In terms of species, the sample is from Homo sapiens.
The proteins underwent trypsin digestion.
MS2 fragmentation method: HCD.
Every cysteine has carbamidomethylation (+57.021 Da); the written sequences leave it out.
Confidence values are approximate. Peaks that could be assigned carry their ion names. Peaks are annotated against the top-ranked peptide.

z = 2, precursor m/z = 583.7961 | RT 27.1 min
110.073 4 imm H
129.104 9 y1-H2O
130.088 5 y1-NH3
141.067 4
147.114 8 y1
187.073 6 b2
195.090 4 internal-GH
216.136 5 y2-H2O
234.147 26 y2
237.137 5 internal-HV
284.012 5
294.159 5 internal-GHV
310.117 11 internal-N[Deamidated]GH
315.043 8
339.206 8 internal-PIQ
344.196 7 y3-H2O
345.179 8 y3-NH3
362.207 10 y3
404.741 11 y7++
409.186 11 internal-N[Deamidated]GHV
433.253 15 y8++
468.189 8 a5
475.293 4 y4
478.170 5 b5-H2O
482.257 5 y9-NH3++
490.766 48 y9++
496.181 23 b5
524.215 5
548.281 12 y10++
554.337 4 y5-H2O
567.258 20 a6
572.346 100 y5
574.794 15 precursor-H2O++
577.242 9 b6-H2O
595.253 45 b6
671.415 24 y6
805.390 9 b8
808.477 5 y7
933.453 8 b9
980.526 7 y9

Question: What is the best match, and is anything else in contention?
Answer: ADN[Deamidated]GHVPIQSK - secure, 99%